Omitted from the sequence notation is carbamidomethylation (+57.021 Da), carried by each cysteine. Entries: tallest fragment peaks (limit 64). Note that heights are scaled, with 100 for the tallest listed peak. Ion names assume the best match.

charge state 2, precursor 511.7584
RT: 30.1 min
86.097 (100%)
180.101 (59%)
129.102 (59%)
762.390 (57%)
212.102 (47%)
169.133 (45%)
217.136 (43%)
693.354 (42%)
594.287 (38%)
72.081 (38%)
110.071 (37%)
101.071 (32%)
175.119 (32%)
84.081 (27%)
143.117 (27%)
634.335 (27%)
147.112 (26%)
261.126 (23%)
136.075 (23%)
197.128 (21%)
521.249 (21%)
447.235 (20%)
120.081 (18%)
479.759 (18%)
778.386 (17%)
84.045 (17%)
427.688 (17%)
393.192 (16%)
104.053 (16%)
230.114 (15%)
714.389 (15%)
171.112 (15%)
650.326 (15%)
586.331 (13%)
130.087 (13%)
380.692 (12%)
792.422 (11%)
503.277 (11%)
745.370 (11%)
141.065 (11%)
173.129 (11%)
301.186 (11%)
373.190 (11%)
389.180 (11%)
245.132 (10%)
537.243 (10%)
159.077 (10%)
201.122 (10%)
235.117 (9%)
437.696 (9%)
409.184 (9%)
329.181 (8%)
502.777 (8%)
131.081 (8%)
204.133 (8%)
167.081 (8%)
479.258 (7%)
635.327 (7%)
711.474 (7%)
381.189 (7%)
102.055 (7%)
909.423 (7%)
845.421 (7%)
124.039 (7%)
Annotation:
* 84.045 = imm. Q-NH3
* 86.097 = imm. L/I
* 101.071 = imm. Q
* 104.053 = imm. M
* 175.119 = y1
* 197.128 = b2-CH4SO
* 261.126 = b2
* 329.181 = internal-LQS
* 373.190 = y6-NH3²⁺
* 389.180 = b3
* 393.192 = y3
* 479.759 = p-CH4SO²⁺
* 521.249 = y4
* 634.335 = y5
* 745.370 = y6-NH3
* 762.390 = y6
* 909.423 = y7
Peptide: LM(+15.99)QLQSMR (98%)
Modified residues: oxidation on M2
Elemental formula: C41H75N13O13S2
Calculated monoisotopic mass: 1021.5049 Da
Precursor mass error: -2.6 ppm
Bonds covered: 6 of 7
Order not fixed by the main ion series: S6-M7
Likely interfering peptide: SSHPAGLLLK [z=2] - y1 147.112, b4 409.184, b6 537.243, b7 650.326, y7 711.474

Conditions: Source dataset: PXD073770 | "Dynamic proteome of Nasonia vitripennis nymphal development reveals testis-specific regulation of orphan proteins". In terms of species, the sample is from Nasonia vitripennis. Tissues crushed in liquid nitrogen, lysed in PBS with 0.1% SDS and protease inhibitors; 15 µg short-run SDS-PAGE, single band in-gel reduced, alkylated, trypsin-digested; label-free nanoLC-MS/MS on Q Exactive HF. Protease: trypsin. Mass spectrometer: Q Exactive HF.